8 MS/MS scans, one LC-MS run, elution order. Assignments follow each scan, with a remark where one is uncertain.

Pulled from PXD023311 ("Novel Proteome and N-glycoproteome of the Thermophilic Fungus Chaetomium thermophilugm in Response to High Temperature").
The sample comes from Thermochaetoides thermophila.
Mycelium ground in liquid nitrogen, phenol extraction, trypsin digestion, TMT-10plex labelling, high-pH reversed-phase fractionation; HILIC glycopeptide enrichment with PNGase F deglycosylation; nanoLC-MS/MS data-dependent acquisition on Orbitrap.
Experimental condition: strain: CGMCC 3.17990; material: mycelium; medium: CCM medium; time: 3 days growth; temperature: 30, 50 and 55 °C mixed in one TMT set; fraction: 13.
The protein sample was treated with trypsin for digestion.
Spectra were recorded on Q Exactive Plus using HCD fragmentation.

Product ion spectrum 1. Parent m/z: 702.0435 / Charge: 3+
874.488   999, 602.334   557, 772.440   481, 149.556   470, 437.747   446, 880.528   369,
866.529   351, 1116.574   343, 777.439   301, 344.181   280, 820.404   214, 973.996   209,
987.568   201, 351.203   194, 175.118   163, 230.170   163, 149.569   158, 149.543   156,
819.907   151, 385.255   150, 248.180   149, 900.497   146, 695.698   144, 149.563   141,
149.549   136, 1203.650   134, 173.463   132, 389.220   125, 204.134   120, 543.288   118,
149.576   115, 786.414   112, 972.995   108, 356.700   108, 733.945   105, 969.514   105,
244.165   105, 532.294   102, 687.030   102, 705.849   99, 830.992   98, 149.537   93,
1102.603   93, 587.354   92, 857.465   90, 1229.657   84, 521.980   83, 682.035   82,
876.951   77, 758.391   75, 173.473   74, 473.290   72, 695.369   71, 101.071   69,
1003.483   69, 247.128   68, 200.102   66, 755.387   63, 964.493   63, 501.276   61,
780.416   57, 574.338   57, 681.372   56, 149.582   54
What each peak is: 175.118 [y(1)], 543.288 [y(5)], 532.294 [b(3)], 758.391 [b(5)], 1003.483 [b(8)], 1116.574 [b(9)], 780.416 [b(13)++], 964.493 [b(17)++], 681.372 [y(6)-H2O], 969.514 [y(9)-NH3], 695.369 [p-H2O+++], 695.698 [p-NH3+++], 230.170 [tag ion]
Shortlist: {"[TMT6plex]-NSTPEASSISSLRPPSSR isolated at M+2": "50%"}

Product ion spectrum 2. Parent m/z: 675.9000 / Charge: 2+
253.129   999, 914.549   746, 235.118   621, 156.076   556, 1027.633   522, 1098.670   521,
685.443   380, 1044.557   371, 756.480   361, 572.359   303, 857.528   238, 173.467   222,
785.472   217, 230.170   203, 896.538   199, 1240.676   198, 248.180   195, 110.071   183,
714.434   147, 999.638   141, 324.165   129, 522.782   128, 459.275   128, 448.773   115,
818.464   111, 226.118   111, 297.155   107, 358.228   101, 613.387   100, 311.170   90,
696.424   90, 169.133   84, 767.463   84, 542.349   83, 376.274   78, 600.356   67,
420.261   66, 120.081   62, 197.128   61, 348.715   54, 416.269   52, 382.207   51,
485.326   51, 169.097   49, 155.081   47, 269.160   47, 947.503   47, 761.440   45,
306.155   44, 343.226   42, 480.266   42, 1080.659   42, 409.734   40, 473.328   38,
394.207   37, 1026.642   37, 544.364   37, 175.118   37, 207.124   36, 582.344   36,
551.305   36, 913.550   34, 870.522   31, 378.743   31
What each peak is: 156.076 [y(1)], 253.129 [y(2)], 324.165 [y(3)], 358.228 [b(1)], 459.275 [b(2)], 572.359 [b(3)], 685.443 [b(4)], 756.480 [b(5)], 857.528 [b(6)], 914.549 [b(7)], 1027.633 [b(8)], 1098.670 [b(9)], 235.118 [y(2)-H2O], 306.155 [y(3)-H2O], 896.538 [b(7)-H2O], 1080.659 [b(9)-H2O], 544.364 [a(3)], 999.638 [a(8)], 169.097 [internal AP], 110.071 [imm(H)], 230.170 [tag ion]
Shortlist: {"[TMT6plex]-QTILATGIAPH": "99%"}

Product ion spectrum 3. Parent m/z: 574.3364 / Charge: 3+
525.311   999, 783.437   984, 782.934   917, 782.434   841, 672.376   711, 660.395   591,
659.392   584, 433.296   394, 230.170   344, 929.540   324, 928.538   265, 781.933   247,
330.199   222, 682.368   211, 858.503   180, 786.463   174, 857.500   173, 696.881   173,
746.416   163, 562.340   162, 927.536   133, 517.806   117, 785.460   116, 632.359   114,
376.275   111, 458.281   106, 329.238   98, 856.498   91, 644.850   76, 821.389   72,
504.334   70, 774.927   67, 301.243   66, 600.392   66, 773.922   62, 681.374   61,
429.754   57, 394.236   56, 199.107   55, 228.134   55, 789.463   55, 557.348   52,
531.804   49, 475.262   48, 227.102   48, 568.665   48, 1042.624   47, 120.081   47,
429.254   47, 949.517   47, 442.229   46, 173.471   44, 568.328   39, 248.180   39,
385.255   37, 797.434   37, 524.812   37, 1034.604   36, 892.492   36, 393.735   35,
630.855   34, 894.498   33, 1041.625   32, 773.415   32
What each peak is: no assignments
Shortlist: not identified

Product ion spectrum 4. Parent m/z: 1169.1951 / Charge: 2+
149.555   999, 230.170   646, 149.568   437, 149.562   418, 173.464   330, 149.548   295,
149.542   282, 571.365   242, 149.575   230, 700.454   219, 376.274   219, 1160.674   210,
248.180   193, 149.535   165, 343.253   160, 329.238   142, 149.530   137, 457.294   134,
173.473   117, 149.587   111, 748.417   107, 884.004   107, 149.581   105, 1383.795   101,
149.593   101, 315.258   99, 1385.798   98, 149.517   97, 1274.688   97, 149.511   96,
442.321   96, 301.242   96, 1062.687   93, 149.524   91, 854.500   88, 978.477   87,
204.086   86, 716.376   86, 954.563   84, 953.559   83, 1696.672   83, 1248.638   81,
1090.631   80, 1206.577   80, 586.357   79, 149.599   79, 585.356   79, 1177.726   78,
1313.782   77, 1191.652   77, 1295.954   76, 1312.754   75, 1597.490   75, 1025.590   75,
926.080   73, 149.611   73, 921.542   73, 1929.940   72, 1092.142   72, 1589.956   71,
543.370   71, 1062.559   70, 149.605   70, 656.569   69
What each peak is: 376.274 [y(1)], 1062.687 [y(5)], 1177.726 [y(6)], 329.238 [b(1)], 457.294 [b(2)], 585.356 [b(3)], 748.417 [b(4)], 1274.688 [b(9)], 301.242 [a(1)], 230.170 [tag ion], 586.357 [b(3) isotope]
Shortlist: {"[TMT6plex]-VQQYIGQLDK[TMT6plex]ELSK[TMT6plex] isolated at M+1": "85%"}

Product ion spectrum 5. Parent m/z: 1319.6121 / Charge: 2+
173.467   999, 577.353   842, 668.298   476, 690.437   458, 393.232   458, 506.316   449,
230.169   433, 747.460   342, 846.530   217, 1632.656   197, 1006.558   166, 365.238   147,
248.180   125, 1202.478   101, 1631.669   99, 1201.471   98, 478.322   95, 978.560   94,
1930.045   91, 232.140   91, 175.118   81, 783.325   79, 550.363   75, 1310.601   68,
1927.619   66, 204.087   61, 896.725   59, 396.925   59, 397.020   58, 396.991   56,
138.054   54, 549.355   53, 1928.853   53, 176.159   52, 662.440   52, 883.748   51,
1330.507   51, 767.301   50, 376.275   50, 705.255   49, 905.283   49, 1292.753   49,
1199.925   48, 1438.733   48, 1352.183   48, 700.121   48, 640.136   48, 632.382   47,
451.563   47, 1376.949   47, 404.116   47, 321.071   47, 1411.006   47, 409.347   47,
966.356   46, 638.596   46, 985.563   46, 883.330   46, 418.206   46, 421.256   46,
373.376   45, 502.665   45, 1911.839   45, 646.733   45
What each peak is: 175.118 [y(1)], 232.140 [y(2)], 418.206 [y(4)], 668.298 [y(6)], 783.325 [y(7)], 1201.471 [y(11)], 1330.507 [y(12)], 1631.669 [y(15)], 393.232 [b(1)], 506.316 [b(2)], 577.353 [b(3)], 690.437 [b(4)], 747.460 [b(5)], 846.530 [b(6)], 1006.558 [b(7)], 365.238 [a(1)], 478.322 [a(2)], 549.355 [a(3)], 662.440 [a(4)], 978.560 [a(7)], 1310.601 [p-NH3++], 230.169 [tag ion], 550.363 [a(3) isotope], 1202.478 [y(11) isotope]
Shortlist: {"[TMT6plex]-YLAIGVC[Carbamidomethyl]PGFETGMEDYSGEGR isolated at M+1": "99%"}

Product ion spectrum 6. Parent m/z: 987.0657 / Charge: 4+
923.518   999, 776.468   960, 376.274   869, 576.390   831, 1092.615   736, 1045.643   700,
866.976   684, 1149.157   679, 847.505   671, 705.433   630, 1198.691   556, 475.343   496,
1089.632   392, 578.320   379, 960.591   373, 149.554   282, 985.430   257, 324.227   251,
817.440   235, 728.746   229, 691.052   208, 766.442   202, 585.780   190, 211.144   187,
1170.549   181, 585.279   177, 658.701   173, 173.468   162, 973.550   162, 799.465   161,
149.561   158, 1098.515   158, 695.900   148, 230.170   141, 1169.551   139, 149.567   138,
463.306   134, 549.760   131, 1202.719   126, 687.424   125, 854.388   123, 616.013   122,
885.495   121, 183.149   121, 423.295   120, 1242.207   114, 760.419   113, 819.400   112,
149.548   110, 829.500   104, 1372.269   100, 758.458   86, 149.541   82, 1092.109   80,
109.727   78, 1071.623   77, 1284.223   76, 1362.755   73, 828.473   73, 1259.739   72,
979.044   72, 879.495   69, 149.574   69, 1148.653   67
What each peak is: 376.274 [y(1)], 475.343 [y(2)], 576.390 [y(3)], 705.433 [y(4)], 776.468 [y(5)], 847.505 [y(6)], 960.591 [y(7)], 1089.632 [y(8)], 1202.719 [y(9)], 819.400 [b(7)], 695.900 [b(10)++], 760.419 [b(11)++], 817.440 [b(12)++], 866.976 [b(13)++], 923.518 [b(14)++], 1092.615 [b(17)++], 1149.157 [b(18)++], 1198.691 [b(19)++], 1242.207 [b(20)++], 687.424 [y(4)-H2O], 758.458 [y(5)-H2O], 829.500 [y(6)-H2O], 1071.623 [y(8)-H2O], 1284.223 [b(21)-NH3++], 1362.755 [b(23)-H2O++], 183.149 [internal PL-CO], 211.144 [internal PL], 324.227 [internal PLL], 423.295 [internal PLLV], 230.170 [tag ion]
Shortlist: {"[TMT6plex]-SGGVSSDITK[TMT6plex]ENVLQPLLVSTSAIELAAETVK[TMT6plex] isolated at M+1": "99%"}

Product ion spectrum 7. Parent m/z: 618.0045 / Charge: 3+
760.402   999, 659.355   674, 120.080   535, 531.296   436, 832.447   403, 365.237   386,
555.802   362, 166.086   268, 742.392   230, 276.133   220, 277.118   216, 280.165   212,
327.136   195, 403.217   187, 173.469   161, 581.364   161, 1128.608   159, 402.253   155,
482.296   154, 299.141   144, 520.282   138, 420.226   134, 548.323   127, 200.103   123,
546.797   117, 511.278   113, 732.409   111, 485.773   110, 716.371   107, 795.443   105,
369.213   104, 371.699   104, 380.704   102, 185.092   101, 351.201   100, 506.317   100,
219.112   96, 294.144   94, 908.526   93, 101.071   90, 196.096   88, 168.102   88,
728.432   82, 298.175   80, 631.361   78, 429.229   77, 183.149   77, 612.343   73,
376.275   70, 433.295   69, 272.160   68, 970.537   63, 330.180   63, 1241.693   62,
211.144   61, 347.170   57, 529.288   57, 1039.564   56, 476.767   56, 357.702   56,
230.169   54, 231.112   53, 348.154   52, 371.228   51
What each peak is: 166.086 [y(1)], 294.144 [y(2)], 795.443 [y(7)], 402.253 [b(2)], 531.296 [b(3)], 659.355 [b(4)], 760.402 [b(5)], 970.537 [b(7)], 1128.608 [b(9)], 1241.693 [b(10)], 276.133 [y(2)-H2O], 277.118 [y(2)-NH3], 347.170 [y(3)-H2O], 348.154 [y(3)-NH3], 742.392 [b(5)-H2O], 1039.564 [b(8)-H2O], 631.361 [a(4)], 732.409 [a(5)], 183.149 [internal PL-CO], 200.103 [internal AQ], 211.144 [internal PL], 219.112 [internal FA], 272.160 [internal LSA], 280.165 [internal PLS-H2O], 298.175 [internal PLS], 369.213 [internal PLSA], 371.228 [internal SALV], 482.296 [internal PLSAL], 581.364 [internal PLSALV], 101.071 [imm(Q)], 120.080 [imm(F)], 230.169 [tag ion]
Shortlist: {"[TMT6plex]-TAEQTPLSALVFAQF": "99%"}

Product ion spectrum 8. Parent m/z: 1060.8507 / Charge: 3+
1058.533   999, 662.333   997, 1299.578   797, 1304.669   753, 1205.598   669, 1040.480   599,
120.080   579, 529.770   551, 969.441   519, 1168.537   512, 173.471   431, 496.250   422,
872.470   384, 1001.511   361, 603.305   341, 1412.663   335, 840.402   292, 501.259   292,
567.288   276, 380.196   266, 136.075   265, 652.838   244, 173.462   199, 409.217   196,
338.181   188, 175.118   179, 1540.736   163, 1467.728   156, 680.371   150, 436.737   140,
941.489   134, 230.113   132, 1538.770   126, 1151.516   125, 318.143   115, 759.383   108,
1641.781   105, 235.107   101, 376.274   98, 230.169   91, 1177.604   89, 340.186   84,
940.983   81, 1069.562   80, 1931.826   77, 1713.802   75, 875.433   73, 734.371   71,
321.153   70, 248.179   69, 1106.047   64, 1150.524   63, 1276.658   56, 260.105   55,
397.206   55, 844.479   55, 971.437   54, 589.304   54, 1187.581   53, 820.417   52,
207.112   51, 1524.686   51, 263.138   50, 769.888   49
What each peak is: 175.118 [y(1)], 338.181 [y(2)], 409.217 [y(3)], 496.250 [y(4)], 567.288 [y(5)], 680.371 [y(6)], 840.402 [y(7)], 969.441 [y(8)], 1040.480 [y(9)], 1168.537 [y(10)], 1299.578 [y(11)], 1412.663 [y(12)], 1641.781 [y(14)], 662.333 [b(4)], 759.383 [b(5)], 872.470 [b(6)], 1001.511 [b(7)], 1058.533 [b(8)], 1205.598 [b(9)], 1304.669 [b(10)], 1467.728 [b(11)], 1538.770 [b(12)], 321.153 [y(2)-NH3], 1150.524 [y(10)-H2O], 1151.516 [y(10)-NH3], 1187.581 [b(9)-H2O], 844.479 [a(6)], 1177.604 [a(9)], 207.112 [internal YA-CO], 230.113 [internal TQ], 235.107 [internal YA], 260.105 [internal MQ], 263.138 [internal VY], 340.186 [internal PLE], 397.206 [internal PLEG], 120.080 [imm(F)], 136.075 [imm(Y)], 230.169 [tag ion]
Shortlist: {"[TMT6plex]-YGPDPLEGFVYATQLMQAEC[Carbamidomethyl]LASAYR isolated at M+1": "99%"}